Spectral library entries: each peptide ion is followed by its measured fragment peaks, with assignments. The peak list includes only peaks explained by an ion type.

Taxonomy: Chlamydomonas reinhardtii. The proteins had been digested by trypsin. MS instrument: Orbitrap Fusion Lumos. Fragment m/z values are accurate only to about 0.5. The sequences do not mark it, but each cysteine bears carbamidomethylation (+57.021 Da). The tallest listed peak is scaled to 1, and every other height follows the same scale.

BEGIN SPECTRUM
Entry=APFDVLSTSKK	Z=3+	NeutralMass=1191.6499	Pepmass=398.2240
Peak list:
1. 120.2 0.420 [F immonium]
2. 129.2 1.000 [y1-H2O+]
3. 141.2 0.255 [a2+]
4. 147.1 0.147 [y1+]
5. 169.1 0.154 [b2+]
6. 258.1 0.084 [y2-NH3+]
7. 275.3 0.199 [y2+]
8. 275.8 0.050 [y5++]
9. 316.2 0.060 [b3+]
10. 344.3 0.063 [y3-H2O+]
11. 362.3 0.389 [y3+]
12. 363.2 0.100 [y3+ 13C]
13. 431.3 0.794 [b4+]
14. 432.2 0.221 [b4+ 13C]
15. 445.4 0.047 [y4-H2O+]
16. 463.3 0.274 [y4+]
17. 464.3 0.090 [y4+ 13C]
18. 530.3 0.104 [b5+]
19. 531.2 0.046 [b5+ 13C]
20. 532.3 0.120 [y5-H2O+]
21. 550.4 0.780 [y5+]
22. 551.3 0.271 [y5+ 13C]
23. 645.4 0.069 [y6-H2O+]
24. 663.4 0.208 [y6+]
25. 664.5 0.097 [y6+ 13C]
26. 762.6 0.117 [y7+]
27. 763.5 0.055 [y7+ 13C]
28. 877.6 0.152 [y8+]
29. 878.6 0.076 [y8+ 13C]
30. 1024.6 0.059 [y9+]
END SPECTRUM
Chance of being right: 99%

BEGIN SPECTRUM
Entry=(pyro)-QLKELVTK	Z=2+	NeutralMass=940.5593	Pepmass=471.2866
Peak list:
1. 129.2 1.000 [y1-H2O+]
2. 147.1 0.396 [y1+]
3. 197.2 0.152 [a2+]
4. 225.2 0.035 [b2+]
5. 230.2 0.154 [y2-H2O+]
6. 248.2 0.483 [y2+]
7. 347.3 0.112 [y3+]
8. 353.3 0.093 [b3+]
9. 354.3 0.029 [b3+ 13C]
10. 442.3 0.036 [y4-H2O+]
11. 454.3 0.102 [a4+]
12. 460.3 0.148 [y4+]
13. 461.4 0.036 [y4+ 13C]
14. 464.3 0.204 [b4-H2O+]
15. 482.3 0.385 [b4+]
16. 483.3 0.109 [b4+ 13C]
17. 567.4 0.117 [a5+]
18. 571.4 0.088 [y5-H2O+]
19. 577.4 0.062 [b5-H2O+]
20. 589.4 0.215 [y5+]
21. 590.4 0.068 [y5+ 13C]
22. 595.4 0.359 [b5+]
23. 596.4 0.135 [b5+ 13C]
24. 666.4 0.138 [a6+]
25. 694.5 0.125 [b6+]
26. 695.5 0.059 [b6+ 13C]
27. 717.5 0.099 [y6+]
28. 718.4 0.036 [y6+ 13C]
END SPECTRUM
Chance of being right: 99%

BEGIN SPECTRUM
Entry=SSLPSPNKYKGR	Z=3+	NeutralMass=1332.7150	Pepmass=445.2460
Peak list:
1. 147.1 0.175 [a2+]
2. 157.1 0.463 [y1-H2O+ or b2-H2O+]
3. 175.1 0.282 [b2+ or y1+]
4. 232.2 0.126 [y2+]
5. 270.2 0.161 [b3-H2O+]
6. 326.2 0.119 [y5++]
7. 349.6 0.194 [y9+++]
8. 360.3 0.154 [y3+]
9. 383.2 0.140 [y6++]
10. 431.8 1.000 [y7++]
11. 466.3 0.106 [y8-H2O++]
12. 475.2 0.570 [y8++]
13. 523.3 0.431 [y4+]
14. 523.8 0.427 [y9++]
15. 651.4 0.321 [y5+]
16. 652.4 0.149 [y5+ 13C]
17. 748.4 0.147 [y6-NH3+]
18. 765.5 0.283 [y6+]
19. 766.4 0.162 [y6+ 13C]
20. 862.5 0.575 [y7+]
21. 949.6 0.251 [y8+]
22. 950.5 0.118 [y8+ 13C]
END SPECTRUM
Chance of being right: 99%

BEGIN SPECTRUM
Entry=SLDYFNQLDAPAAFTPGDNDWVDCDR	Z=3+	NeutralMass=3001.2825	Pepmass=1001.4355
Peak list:
1. 173.1 0.345 [a2+]
2. 175.0 0.547 [y1+]
3. 201.2 0.291 [b2+]
4. 240.1 0.397 [b4++]
5. 290.2 0.363 [y2+]
6. 316.1 0.565 [b3+]
7. 433.2 0.259 [y3-NH3+]
8. 450.2 1.000 [y3+]
9. 451.2 0.262 [y3+ 13C]
10. 565.2 0.378 [y4+]
11. 664.3 0.181 [y5+]
12. 723.3 0.356 [b6-NH3+]
13. 850.4 0.742 [y6+]
14. 851.4 0.433 [y6+ 13C]
15. 1079.4 0.542 [y8+]
16. 1080.4 0.398 [y8+ 13C]
17. 1251.5 0.493 [y10+]
18. 1252.4 0.184 [y10+ 13C]
19. 1348.6 0.867 [y11+]
20. 1449.7 0.355 [y12+]
END SPECTRUM
Chance of being right: 99%

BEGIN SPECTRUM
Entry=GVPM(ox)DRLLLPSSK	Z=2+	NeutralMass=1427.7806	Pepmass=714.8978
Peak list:
1. 129.1 0.545 [a2+]
2. 147.1 0.183 [y1+]
3. 157.1 0.119 [b2+]
4. 216.2 0.109 [y2-H2O+]
5. 234.1 0.311 [y2+]
6. 254.1 0.094 [b3+]
7. 303.2 0.065 [y3-H2O+]
8. 321.2 0.139 [y3+]
9. 400.2 0.154 [y4-H2O+]
10. 418.3 1.000 [y4+]
11. 419.2 0.175 [y4+ 13C]
12. 531.3 0.134 [y5+]
13. 636.8 0.415 [y11++]
14. 898.5 0.162 [b8+]
15. 899.5 0.055 [b8+ 13C]
16. 1011.7 0.430 [b9+]
17. 1012.6 0.168 [b9+ 13C]
18. 1195.7 0.060 [b11+]
19. 1272.8 0.114 [y11+]
20. 1273.8 0.069 [y11+ 13C]
END SPECTRUM
Chance of being right: 99%

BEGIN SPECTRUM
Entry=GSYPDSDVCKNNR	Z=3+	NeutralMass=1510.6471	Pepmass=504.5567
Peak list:
1. 136.0 1.000 [Y immonium]
2. 175.0 0.127 [y1+]
3. 453.1 0.062 [y7++]
4. 496.7 0.169 [y8++]
5. 531.3 0.111 [y4+]
6. 554.7 0.092 [y9++]
7. 691.3 0.331 [y5+]
8. 692.3 0.056 [y5+ 13C]
9. 790.4 0.178 [y6+]
10. 791.4 0.091 [y6+ 13C]
11. 992.4 0.093 [y8+]
12. 1107.5 0.111 [y9+]
END SPECTRUM
Chance of being right: 99%